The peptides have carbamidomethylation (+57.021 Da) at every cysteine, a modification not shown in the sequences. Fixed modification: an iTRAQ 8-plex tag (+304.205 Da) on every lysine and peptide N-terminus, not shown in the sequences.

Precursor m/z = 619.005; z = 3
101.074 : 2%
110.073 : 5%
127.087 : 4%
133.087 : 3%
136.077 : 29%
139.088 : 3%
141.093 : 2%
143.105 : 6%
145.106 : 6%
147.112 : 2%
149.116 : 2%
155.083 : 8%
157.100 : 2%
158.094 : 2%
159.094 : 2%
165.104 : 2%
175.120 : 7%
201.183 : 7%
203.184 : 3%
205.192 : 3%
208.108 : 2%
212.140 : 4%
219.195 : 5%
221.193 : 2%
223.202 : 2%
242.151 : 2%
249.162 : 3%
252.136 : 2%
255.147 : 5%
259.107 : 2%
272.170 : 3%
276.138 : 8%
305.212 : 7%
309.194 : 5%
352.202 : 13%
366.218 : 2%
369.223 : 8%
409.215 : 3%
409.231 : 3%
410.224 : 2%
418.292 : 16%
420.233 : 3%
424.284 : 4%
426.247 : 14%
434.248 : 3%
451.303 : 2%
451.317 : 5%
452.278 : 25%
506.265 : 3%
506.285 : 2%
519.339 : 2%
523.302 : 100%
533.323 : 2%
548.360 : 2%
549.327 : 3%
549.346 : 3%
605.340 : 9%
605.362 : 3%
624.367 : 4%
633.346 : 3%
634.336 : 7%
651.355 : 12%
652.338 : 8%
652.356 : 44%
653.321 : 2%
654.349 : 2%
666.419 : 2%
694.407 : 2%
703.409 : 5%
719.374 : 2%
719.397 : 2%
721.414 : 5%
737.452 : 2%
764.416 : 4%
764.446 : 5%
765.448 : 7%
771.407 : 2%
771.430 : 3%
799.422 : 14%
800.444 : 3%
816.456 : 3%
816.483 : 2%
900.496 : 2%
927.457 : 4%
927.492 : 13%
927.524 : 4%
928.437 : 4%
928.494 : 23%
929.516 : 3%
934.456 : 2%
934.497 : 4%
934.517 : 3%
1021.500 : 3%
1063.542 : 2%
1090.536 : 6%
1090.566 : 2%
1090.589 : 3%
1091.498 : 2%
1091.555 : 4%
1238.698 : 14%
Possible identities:
#1 LMATLSNTNPSFVR 0.90
Mods: only the fixed ones
Molecular formula: C74[13C]7H135N22[15N]O24S
Calculated mass: 1853.9976 Da
Share of listed intensity explained: 10%
Residues the ladder does not order: A3-T4, N7-T8, P10-V13
Peak labels: y(1)-NH3 at 158.09, y(1) at 175.12, intact tag at 305.21, b(1) at 418.29, b(2) at 549.35, y(5) at 605.34, b(4)-H2O at 703.41, y(6) at 719.37, b(4) at 721.41, b(5)-H2O at 816.48, y(8) at 934.46, y(9) at 1021.50
Probably co-isolated: FAEFQYLQPGPPR, charge 3, m/z 618.67; its peaks: y(2) at 272.17, y(3) at 369.22, y(6) at 651.36, b(3) at 652.36, b(4) at 799.42, y(8) at 927.49, b(6) at 1090.54

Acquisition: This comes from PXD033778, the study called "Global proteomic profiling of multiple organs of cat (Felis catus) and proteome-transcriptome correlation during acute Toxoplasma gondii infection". Biological source: Felis catus. Conditions of this sample: time: 7 days post-infection. The proteins had been digested by trypsin. The instrument in this experiment was TripleTOF 5600.